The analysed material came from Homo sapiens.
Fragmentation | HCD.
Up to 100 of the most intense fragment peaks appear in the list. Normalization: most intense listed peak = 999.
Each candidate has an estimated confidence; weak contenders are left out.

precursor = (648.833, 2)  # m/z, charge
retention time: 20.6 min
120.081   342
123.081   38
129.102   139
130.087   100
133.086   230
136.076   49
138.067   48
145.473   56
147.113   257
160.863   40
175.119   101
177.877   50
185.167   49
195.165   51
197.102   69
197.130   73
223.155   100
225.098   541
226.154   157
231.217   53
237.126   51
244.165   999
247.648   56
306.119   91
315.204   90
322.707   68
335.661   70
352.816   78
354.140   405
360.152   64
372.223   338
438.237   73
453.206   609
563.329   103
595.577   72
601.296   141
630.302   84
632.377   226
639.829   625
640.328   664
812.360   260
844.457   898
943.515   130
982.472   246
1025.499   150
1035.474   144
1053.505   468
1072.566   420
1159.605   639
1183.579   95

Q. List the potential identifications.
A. HSEVPDFLGAPK, probability 99%

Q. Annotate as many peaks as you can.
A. 147.113 -> y1, 244.165 -> y2, 315.204 -> y3, 372.223 -> y4, 632.377 -> y6, 844.457 -> y8, 943.515 -> y9, 1072.566 -> y10, 1159.605 -> y11, 225.098 -> b2, 354.140 -> b3, 453.206 -> b4, 812.360 -> b7, 982.472 -> b9, 1053.505 -> b10, 129.102 -> y1-H2O, 130.087 -> y1-NH3, 226.154 -> y2-H2O, 1035.474 -> b10-H2O, 197.102 -> a2, 1025.499 -> a10, 639.829 -> precursor-H2O++, 640.328 -> precursor-NH3++, 197.130 -> int(VP), 601.296 -> int(PDFLGA), 120.081 -> imm F

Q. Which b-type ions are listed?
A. b2, b3, b4, b7, b9 and b10.

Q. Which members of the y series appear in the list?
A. y1, y2, y3, y4, y6, y8, y9, y10 and y11.

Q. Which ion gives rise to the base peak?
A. m/z 244.165 is y2: the last 2 residues (PK), charge 1+.